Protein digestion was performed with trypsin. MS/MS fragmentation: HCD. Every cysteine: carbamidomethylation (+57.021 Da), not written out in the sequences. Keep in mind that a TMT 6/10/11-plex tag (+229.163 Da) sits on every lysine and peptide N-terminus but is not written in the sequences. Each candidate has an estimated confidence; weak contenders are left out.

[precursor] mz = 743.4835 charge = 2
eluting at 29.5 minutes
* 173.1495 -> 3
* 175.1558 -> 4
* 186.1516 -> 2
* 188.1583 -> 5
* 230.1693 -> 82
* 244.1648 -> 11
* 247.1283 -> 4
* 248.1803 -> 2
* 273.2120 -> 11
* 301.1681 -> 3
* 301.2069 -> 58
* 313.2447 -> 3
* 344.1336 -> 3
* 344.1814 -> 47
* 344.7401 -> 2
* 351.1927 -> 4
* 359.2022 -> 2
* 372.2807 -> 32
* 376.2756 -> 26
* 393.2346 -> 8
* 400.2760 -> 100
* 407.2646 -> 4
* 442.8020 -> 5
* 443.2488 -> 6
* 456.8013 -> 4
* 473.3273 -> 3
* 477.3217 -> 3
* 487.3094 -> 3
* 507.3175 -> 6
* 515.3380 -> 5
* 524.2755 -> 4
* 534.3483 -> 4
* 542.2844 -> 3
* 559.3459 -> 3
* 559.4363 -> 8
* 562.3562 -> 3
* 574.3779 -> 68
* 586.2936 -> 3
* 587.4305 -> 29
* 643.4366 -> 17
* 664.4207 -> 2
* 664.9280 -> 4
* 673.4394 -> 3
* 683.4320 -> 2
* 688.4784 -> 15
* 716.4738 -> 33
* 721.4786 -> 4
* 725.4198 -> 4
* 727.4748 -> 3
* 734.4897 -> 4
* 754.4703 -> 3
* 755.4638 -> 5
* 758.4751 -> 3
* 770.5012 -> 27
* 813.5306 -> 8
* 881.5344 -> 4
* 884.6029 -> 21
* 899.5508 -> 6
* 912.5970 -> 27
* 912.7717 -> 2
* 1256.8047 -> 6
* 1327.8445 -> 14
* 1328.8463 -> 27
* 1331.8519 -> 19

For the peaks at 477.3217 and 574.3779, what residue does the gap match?
Peak-to-peak difference 97.0562; matches proline (P), residue mass 97.0528.

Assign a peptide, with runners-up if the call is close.
KEPVPTK
Match confidence: 99%

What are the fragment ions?
cleaved tag 230.1693
y1+ 376.2756
b4++ 456.8013
y2+ 477.3217
a1+ 559.4363
y3+ 574.3779
b1+ 587.4305
a2+ 688.4784
b2+ 716.4738
p-H2O++ 734.4897
y5+ 770.5012
b3+ 813.5306
y6-H2O+ 881.5344
a4+ 884.6029
y6+ 899.5508
b4+ 912.5970

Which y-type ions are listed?
y1, y2, y3, y5 and y6.

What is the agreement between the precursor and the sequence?
The mass error is -0.7 ppm, as the calculated m/z is 743.4840.

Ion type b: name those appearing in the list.
b1, b2, b3 and b4.